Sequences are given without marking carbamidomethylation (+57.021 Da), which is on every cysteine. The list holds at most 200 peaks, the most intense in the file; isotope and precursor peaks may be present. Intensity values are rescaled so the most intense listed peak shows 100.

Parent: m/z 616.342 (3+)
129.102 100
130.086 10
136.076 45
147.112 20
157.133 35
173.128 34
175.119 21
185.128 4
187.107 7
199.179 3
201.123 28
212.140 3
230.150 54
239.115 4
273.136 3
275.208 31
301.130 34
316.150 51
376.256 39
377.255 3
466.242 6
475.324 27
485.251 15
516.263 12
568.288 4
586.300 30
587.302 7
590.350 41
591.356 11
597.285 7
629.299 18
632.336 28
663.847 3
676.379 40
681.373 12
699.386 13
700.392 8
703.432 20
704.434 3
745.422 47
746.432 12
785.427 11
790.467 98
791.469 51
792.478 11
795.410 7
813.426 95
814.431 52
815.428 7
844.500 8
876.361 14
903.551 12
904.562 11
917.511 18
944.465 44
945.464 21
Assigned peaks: y1 +K at 147.112, y2 +K at 275.208, y3 +T at 376.256, y4 +V at 475.324, y5 +D at 590.350, y6 +L at 703.432, y7 +S at 790.467, y8 +L at 903.551, b2 +AI at 185.128, b4 +YH at 485.251, b5 +T at 586.300, b6 +L at 699.386, b7 +N at 813.426, b8 +M at 944.465, y1-H2O at 129.102, y1-NH3 at 130.086, b5-H2O at 568.288, b6-H2O at 681.373, b7-H2O at 795.410, a2 at 157.133, a7 at 785.427, int(LS-CO) at 173.128, int(LS) at 201.123, int(TK-H2O) at 212.140, int(TK) at 230.150, int(HT) at 239.115, int(YH-CO) at 273.136, int(YH) at 301.130, int(SLD) at 316.150, int(HTLN) at 466.242, immonium Y at 136.076, b5 M+1 at 587.302, y5 M+1 at 591.356, b6 M+1 at 700.392, y6 M+1 at 704.434, y7 M+1 at 791.469, y7 M+2 at 792.478, b7 M+1 at 814.431, b7 M+2 at 815.428, y8 M+1 at 904.562, b8 M+1 at 945.464
Match: AIYHTLNMLSLDVTKK - 0.99
Calculated mass: 1846.0023 Da
Backbone bonds with an ion: 13 of 15
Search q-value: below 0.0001
Neutral mass: 1846.004 Da
Order taken from the database: A1-I2, Y3-H4

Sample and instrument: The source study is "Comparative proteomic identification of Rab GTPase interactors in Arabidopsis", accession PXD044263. Sample species: Arabidopsis thaliana. Conditions of this sample: strain: Col-0; material: roots; treatment: naphthyl acetic acid; dose: 5 µM; time: 3 days after treatment (17 days growth); medium: 0.3x Murashige and Skoog, 1% sucrose, liquid; extract: anti-GFP co-immunoprecipitation of crosslinked microsomes. Enzyme used for proteolysis: trypsin. The measurements were made on Q Exactive.